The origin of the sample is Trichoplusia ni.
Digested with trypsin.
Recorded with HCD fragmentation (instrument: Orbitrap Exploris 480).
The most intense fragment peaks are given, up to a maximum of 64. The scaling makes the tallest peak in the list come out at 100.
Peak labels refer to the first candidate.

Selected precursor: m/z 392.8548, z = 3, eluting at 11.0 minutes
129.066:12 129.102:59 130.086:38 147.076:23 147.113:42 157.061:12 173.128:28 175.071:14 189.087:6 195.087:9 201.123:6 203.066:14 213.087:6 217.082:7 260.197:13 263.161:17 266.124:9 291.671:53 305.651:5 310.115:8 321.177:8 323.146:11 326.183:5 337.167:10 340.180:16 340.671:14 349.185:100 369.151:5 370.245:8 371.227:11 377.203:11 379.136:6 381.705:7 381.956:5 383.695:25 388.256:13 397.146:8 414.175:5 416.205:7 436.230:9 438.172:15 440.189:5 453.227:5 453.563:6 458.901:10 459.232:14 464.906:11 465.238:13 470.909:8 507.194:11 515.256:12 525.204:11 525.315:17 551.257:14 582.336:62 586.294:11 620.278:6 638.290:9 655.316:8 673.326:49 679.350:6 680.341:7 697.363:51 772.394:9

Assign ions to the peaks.
  147.113 y1
  321.177 y3
  515.256 y5
  586.294 y6
  673.326 y7
  337.167 y7++
  772.394 y8
  175.071 b2
  129.102 y1-H2O
  130.086 y1-NH3
  655.316 y7-H2O
  157.061 b2-H2O
  147.076 a2
  266.124 AGH internal
  369.151 GHSS internal

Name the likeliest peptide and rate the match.
#1 SSETVSAGHSSK - 99%

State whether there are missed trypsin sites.
None.

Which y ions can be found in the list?
y1, y3, y5, y6, y7 and y8.